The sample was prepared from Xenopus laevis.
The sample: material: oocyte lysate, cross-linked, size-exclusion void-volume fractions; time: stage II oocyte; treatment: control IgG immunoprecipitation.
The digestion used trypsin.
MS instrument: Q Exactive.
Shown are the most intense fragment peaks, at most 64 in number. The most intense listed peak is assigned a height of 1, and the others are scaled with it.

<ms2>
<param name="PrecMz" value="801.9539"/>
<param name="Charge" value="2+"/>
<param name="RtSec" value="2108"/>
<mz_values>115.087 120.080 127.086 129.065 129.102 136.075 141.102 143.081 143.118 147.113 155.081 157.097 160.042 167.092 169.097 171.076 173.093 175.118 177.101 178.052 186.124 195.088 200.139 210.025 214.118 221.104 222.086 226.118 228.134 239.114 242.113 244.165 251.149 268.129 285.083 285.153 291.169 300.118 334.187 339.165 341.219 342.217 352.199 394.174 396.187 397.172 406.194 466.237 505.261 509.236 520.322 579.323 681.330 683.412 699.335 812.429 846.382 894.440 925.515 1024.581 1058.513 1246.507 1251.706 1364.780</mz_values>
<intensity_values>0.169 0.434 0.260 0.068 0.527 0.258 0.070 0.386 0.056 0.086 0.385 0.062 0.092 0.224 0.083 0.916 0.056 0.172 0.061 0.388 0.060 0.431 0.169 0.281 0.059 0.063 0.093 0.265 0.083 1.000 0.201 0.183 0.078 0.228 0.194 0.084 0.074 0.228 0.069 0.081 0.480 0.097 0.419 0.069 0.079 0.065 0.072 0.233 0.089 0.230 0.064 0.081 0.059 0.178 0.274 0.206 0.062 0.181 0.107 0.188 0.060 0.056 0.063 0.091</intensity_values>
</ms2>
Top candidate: THLNIVIIGHVDSGK
Confidence: 0.99
Modifications: none
Elemental formula: C71H119N21O21
Precursor error: +2.7 ppm
Matched intensity: 35%
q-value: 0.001
Precursor neutral mass: 1601.893 Da
Residues whose order the peaks leave open: T1-H2, G9-H10, S13-G14
What each peak is:
* 129.102 = y1-H2O
* 147.113 = y1
* 186.124 = y2-H2O
* 221.104 = b2-H2O
* 239.114 = b2
* 291.169 = y3
* 334.187 = b3-H2O
* 341.219 = internal LNI
* 352.199 = b3
* 406.194 = y4
* 466.237 = b4
* 505.261 = y5
* 579.323 = b5
* 681.330 = y7-H2O
* 699.335 = y7
* 812.429 = y8
* 925.515 = y9
* 1024.581 = y10
* 1251.706 = y12
* 1364.780 = y13